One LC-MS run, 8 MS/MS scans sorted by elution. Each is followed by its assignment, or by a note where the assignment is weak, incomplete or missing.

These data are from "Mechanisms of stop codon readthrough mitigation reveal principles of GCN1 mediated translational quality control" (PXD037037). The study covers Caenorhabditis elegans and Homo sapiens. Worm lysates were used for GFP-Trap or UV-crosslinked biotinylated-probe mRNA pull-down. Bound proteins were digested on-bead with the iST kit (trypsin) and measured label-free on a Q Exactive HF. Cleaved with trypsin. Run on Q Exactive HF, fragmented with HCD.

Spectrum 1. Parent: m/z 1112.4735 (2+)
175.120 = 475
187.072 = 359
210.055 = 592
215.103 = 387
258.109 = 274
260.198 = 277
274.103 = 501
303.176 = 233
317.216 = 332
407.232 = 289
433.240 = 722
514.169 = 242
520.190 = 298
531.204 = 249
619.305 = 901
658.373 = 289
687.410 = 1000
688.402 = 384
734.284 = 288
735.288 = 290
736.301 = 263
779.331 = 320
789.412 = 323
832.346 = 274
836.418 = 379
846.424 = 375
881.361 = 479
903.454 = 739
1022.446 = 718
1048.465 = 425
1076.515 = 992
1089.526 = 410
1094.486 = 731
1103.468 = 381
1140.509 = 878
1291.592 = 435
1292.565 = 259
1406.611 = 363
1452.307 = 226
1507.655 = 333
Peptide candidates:
* QESGEGQTDDSGEGGGIGEGGTAK isolated at M+1 90%
Species: Caenorhabditis elegans; Residues the ladder does not order: Q1-E2, S3-E5, G6-Q7, D10-S11, G12-E13, G16-I17, G18-E19, G20-K24
Fragment annotation:
b2+	258.109
internal-ESG	274.103
y5+	433.240
b5+	531.204
y7+	619.305
y9+	789.412
y10+	846.424
y11+	903.454
y13+	1089.526
precursor-NH3++	1103.468
y15+	1291.592
y16+	1406.611
y17+	1507.655

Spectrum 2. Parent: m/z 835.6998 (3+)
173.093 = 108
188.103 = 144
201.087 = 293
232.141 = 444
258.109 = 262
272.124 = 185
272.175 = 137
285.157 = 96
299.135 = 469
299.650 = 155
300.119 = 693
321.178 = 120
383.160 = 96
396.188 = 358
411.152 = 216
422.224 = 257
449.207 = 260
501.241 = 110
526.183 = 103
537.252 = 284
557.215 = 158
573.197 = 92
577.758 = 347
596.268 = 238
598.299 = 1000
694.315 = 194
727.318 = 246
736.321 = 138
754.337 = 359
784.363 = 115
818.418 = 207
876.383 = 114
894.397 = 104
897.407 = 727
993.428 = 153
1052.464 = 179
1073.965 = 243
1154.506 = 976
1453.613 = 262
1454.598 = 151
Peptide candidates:
* SAP[Oxidation]SPP[Oxidation]GQP[Oxidation]GQP[Oxidation]GEP[Oxidation]GSP[Oxidation]GEPGPDGR 35%
Fragment annotation:
internal-P[Oxidation]S-CO	173.093
internal-P[Oxidation]S	201.087
y2+	232.141
internal-P[Oxidation]GS	258.109
b3+	272.124
internal-P[Oxidation]GQ	299.135
y6++	299.650
internal-P[Oxidation]GE	300.119
internal-PP[Oxidation]GQ	396.188
y9++	449.207
y5+	501.241
y12++	577.758
internal-P[Oxidation]SPP[Oxidation]GQ	596.268
y6+	598.299
y15++	727.318
b8-H2O+	736.321
b8+	754.337
y8+	784.363
y18++	876.383
y9+	897.407
b11+	1052.464
y22++	1073.965
y12+	1154.506
y15+	1453.613

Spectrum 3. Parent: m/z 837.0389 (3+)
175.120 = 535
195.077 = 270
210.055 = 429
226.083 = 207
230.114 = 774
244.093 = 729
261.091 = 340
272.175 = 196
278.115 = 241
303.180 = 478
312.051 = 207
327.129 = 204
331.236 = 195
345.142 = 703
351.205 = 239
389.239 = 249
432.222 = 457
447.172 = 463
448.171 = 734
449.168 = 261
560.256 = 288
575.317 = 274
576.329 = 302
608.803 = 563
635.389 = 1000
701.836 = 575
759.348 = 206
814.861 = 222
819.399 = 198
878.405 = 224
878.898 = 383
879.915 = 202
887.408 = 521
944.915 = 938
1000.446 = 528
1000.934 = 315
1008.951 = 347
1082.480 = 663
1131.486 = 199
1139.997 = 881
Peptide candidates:
* TQDFQDQQDADIERAEADEQR isolated at M+1 99%
Species: Caenorhabditis elegans; Residues the ladder does not order: T1-Q2, A10-D11, I12-D18
Fragment annotation:
y1+	175.120
b2+	230.114
internal-QD	244.093
y2+	303.180
b3-H2O+	327.129
b3+	345.142
y3+	432.222
y10++	608.803
y12++	701.836
y13++	759.348
y14-NH3++	814.861
y15-H2O++	878.405
y15-NH3++	878.898
y15++	887.408
y16++	944.915
y17++	1008.951
y18++	1082.480
y19-NH3++	1131.486
y19++	1139.997

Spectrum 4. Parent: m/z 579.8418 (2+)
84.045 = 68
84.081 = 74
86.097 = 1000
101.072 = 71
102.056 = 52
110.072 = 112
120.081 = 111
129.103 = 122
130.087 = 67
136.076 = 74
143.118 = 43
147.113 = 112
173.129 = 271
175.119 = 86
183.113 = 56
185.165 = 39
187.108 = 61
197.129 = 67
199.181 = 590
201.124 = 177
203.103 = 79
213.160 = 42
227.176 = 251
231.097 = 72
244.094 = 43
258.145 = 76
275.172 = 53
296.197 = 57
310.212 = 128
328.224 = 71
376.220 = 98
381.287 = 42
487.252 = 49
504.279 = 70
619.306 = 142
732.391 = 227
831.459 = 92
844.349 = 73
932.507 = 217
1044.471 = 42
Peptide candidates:
* LLTVIN[Deamidated]QTQK 98%
Species: Caenorhabditis elegans; Residues the ladder does not order: none
Fragment annotation:
imm(Q-NH3)	84.045
imm(K-NH3)	84.081
imm(L/I)	86.097
imm(Q)	101.072
y1-H2O+	129.103
y1-NH3+	130.087
y1+	147.113
internal-TV-CO	173.129
internal-TV-H2O	183.113
internal-VI-CO	185.165
a2+	199.181
internal-TV	201.124
internal-VI	213.160
b2+	227.176
internal-N[Deamidated]Q	244.094
y2-NH3+	258.145
y2+	275.172
b3-H2O+	310.212
b3+	328.224
y3+	376.220
y4-NH3+	487.252
y4+	504.279
y5+	619.306
y6+	732.391
y7+	831.459
y8+	932.507

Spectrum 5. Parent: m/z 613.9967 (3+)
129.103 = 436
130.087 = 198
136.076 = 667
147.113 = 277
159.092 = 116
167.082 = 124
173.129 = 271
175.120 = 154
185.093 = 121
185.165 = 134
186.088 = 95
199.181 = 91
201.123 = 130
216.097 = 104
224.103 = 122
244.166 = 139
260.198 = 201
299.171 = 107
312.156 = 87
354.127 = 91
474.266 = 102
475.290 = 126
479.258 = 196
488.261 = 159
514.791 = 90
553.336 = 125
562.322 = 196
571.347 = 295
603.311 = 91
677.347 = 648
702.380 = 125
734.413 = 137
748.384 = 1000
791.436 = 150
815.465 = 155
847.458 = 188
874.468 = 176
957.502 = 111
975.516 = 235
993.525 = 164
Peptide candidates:
* KLDTIYGTTVAN[Deamidated]SSQLK 99%
Species: Caenorhabditis elegans; Residues the ladder does not order: K1-I5, S14-Q15
Fragment annotation:
y1-H2O+	129.103
y1-NH3+	130.087
imm(Y)	136.076
y1+	147.113
internal-TV-CO	173.129
internal-TV	201.123
internal-SQ	216.097
y2+	260.198
y4+	475.290
b9-H2O++	488.261
b5-H2O+	553.336
y5+	562.322
b5+	571.347
y6+	677.347
b6+	734.413
y7+	748.384
b7+	791.436
y8+	847.458
b8-H2O+	874.468
b9-H2O+	975.516
b9+	993.525

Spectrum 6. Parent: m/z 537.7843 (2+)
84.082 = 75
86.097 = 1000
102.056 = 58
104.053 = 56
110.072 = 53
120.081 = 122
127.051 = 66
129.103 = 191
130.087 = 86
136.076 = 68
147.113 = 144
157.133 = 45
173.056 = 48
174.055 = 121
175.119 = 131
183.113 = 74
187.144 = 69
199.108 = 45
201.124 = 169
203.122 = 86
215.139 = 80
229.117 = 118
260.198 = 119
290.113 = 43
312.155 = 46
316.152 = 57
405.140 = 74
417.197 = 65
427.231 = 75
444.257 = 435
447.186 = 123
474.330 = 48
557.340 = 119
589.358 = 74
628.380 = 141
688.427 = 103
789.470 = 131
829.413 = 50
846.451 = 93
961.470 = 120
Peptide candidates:
* LDW[Dioxidation]ALPTAR 90%
Species: Caenorhabditis elegans; Residues the ladder does not order: P6-T7
Fragment annotation:
imm(L/I)	86.097
y1+	175.119
internal-PT	199.108
a2+	201.124
b2+	229.117
internal-W[Dioxidation]A	290.113
internal-DW[Dioxidation]A	405.140
y4-NH3+	427.231
y4+	444.257
b3+	447.186
y5+	557.340
y6+	628.380
b7+	829.413
y7+	846.451
y8+	961.470

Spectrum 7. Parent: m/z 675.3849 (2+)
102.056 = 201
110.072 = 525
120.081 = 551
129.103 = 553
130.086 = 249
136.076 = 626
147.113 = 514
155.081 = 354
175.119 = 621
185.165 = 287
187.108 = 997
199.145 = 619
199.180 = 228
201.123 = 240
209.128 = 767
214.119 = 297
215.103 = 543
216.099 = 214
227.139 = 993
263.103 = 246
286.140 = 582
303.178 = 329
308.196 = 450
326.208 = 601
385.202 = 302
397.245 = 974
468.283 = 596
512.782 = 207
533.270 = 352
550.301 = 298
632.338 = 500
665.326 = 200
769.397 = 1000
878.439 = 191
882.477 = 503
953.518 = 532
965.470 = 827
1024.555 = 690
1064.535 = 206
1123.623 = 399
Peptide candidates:
* [Delta:H(2)C(2)]-ISVAALHVTEGAR 90%
Species: Caenorhabditis elegans; Residues the ladder does not order: I1-S2, T9-E10, G11-A12
Fragment annotation:
imm(E)	102.056
imm(H)	110.072
y1+	175.119
internal-SV	187.108
a2+	199.145
internal-VT	201.123
b2-H2O+	209.128
b2+	227.139
y3+	303.178
b3-H2O+	308.196
b3+	326.208
y7++	385.202
b4+	397.245
b5+	468.283
y10++	512.782
y5+	533.270
y6+	632.338
y7+	769.397
y8+	882.477
y9+	953.518
y10+	1024.555
y11+	1123.623

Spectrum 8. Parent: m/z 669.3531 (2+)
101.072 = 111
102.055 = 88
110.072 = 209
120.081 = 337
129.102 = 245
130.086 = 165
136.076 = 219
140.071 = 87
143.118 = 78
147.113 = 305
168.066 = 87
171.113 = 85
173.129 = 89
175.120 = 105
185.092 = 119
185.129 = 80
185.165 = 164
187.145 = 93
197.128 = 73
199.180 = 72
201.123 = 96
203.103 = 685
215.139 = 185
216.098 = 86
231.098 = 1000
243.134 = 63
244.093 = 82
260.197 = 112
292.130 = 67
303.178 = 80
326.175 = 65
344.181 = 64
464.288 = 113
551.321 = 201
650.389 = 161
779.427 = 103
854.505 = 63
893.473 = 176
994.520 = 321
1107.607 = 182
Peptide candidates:
* TEITNEVSGFIK 99%
Species: Caenorhabditis elegans; Residues the ladder does not order: T1-E2, G9-F10
Fragment annotation:
imm(E)	102.055
imm(F)	120.081
y1-H2O+	129.102
y1-NH3+	130.086
y1+	147.113
internal-IT-CO	187.145
internal-IT-H2O	197.128
a2+	203.103
internal-IT	215.139
internal-TN	216.098
b2+	231.098
internal-EI	243.134
internal-NE	244.093
y2+	260.197
internal-SGF	292.130
b3-H2O+	326.175
b3+	344.181
y4+	464.288
y5+	551.321
y6+	650.389
y7+	779.427
y8+	893.473
y9+	994.520
y10+	1107.607